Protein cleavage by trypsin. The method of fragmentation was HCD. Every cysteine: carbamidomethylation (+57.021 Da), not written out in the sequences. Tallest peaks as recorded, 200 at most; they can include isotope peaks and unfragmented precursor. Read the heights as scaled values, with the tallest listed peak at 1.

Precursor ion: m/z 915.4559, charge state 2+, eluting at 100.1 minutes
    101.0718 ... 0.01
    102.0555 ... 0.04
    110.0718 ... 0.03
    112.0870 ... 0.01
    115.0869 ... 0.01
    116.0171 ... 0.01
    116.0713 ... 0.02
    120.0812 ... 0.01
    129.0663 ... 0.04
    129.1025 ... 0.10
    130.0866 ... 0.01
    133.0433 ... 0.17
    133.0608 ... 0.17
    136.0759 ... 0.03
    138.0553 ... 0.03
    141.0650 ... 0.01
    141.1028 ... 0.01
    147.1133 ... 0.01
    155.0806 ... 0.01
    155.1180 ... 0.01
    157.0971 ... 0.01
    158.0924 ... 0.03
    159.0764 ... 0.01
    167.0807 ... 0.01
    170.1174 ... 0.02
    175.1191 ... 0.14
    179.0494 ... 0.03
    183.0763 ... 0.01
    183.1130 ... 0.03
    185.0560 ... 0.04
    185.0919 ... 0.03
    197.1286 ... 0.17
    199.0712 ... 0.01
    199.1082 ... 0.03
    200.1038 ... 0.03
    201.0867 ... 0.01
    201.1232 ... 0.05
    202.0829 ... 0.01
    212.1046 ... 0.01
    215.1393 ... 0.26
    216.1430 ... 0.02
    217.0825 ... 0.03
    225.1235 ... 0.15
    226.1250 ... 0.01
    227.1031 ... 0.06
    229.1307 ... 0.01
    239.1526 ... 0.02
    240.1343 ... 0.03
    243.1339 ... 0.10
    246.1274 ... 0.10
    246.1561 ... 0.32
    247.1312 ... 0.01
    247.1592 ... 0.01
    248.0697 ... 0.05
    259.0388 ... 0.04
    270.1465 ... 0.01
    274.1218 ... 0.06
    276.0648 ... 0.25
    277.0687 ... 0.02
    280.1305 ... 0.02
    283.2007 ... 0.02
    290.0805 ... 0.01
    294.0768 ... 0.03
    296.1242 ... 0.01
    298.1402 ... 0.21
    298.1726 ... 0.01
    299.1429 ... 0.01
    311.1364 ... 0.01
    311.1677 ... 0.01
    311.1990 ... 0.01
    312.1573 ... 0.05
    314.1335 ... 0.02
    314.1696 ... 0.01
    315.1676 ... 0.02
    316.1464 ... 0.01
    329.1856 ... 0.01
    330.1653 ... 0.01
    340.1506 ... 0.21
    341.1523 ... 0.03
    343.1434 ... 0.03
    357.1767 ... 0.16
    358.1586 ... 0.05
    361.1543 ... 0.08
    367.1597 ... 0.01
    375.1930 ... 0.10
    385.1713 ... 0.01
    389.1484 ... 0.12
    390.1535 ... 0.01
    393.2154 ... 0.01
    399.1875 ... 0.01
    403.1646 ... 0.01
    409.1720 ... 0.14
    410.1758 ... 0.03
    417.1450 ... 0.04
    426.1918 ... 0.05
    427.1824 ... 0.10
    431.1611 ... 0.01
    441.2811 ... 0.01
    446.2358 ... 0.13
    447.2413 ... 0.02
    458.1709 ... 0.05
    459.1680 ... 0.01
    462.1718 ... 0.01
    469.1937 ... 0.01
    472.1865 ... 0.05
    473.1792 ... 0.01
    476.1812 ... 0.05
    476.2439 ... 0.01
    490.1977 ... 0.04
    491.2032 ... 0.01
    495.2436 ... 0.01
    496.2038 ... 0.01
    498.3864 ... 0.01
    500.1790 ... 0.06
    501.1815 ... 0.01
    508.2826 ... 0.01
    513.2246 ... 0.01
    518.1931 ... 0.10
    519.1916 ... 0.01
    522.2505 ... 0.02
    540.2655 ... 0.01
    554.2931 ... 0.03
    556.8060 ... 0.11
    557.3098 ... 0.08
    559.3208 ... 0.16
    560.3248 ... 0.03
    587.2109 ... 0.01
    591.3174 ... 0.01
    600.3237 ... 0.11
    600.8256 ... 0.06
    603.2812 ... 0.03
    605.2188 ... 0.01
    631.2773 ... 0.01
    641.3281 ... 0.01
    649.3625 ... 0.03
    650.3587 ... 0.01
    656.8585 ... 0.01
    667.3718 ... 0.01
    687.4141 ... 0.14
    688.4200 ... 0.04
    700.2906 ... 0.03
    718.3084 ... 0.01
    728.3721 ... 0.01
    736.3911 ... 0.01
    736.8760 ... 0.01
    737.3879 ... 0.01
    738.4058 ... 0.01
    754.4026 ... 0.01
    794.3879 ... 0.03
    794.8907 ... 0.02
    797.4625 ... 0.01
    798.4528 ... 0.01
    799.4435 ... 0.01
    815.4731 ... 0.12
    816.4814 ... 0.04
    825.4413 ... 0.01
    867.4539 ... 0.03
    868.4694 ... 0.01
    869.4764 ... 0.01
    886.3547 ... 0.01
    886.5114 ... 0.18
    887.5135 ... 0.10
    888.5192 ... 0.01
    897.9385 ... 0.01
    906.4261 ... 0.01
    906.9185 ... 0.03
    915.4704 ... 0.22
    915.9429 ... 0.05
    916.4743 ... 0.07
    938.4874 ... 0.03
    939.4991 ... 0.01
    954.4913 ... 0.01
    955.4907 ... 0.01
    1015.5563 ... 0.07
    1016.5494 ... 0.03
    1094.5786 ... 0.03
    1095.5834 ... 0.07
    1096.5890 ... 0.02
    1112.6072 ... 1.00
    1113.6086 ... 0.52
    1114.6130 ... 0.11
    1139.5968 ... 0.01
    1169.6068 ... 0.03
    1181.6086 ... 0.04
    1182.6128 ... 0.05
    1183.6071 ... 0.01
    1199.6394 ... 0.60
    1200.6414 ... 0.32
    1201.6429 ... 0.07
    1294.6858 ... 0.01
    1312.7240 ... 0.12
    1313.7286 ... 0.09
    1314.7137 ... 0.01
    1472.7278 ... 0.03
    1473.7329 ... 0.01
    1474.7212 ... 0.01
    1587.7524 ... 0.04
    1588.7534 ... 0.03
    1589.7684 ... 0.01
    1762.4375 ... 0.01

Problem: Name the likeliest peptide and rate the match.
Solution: EIDCLSPEAQKLAEAR (prob. 99%)

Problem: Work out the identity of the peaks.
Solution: imm Q at 101.0718, a1 at 102.0555, imm R-NH3 at 112.0870, imm C(cam) at 133.0433, int(SP-CO) at 157.0971, y1-NH3 at 158.0924, int(SP-H2O) at 167.0807, y1 at 175.1191, int(EA-H2O) at 183.0763, int(LS-H2O) at 183.1130, int(SP) at 185.0919, int(PE-CO) at 199.1082, int(AQ) at 200.1038, int(EA) at 201.0867, int(LS) at 201.1232, a2 at 215.1393, a2+i at 216.1430, b2-H2O at 225.1235, b2-H2O+i at 226.1250, int(PE) at 227.1031, y2-NH3 at 229.1307, b2 at 243.1339, int(CL-CO) at 246.1274, y2 at 246.1561, int(CL-CO)+i at 247.1312, y2+i at 247.1592, int(DC-CO) at 248.0697, int(CL) at 274.1218, int(DC) at 276.0648, int(DC)+i at 277.0687, int(PEA-H2O) at 280.1305, int(SPE-H2O) at 296.1242, int(PEA) at 298.1402, int(PEA)+i at 299.1429, int(SPE) at 314.1335, int(LAE) at 314.1696, a3 at 330.1653, b3-H2O at 340.1506, b3-H2O+i at 341.1523, int(CLS-H2O) at 343.1434, b3 at 358.1586, int(CLS) at 361.1543, int(SPEA) at 385.1713, int(IDC) at 389.1484, int(IDC)+i at 390.1535, int(AQKL) at 441.2811, y4 at 446.2358, y4+i at 447.2413, int(DCLS) at 476.1812, a4 at 490.1977, a4+i at 491.2032, b4-H2O at 500.1790, b4-H2O+i at 501.1815, y9^2 at 508.2826, b4 at 518.1931, b4+i at 519.1916, int(PEAQK) at 554.2931, y10^2 at 556.8060, y10^2+i at 557.3098, y5 at 559.3208, y5+i at 560.3248, y11-H2O^2 at 591.3174, y11^2 at 600.3237, y11^2+i at 600.8256, a5 at 603.2812, b5 at 631.2773, y12^2 at 656.8585, y6 at 687.4141, y6+i at 688.4200, b6-H2O at 700.2906, b6 at 718.3084, y13^2 at 736.8760, y14^2 at 794.3879, y14^2+i at 794.8907, y7-H2O at 797.4625, y7-NH3 at 798.4528, y7 at 815.4731, y7+i at 816.4814, y8 at 886.5114, y8+i at 887.5135, y8+2i at 888.5192, y9 at 1015.5563, y10-NH3 at 1095.5834, y10-NH3+i at 1096.5890, y10 at 1112.6072, y10+i at 1113.6086, y10+2i at 1114.6130, y11-NH3 at 1182.6128, y11-NH3+i at 1183.6071, y11 at 1199.6394, y11+i at 1200.6414, y11+2i at 1201.6429, y12 at 1312.7240, y12+i at 1313.7286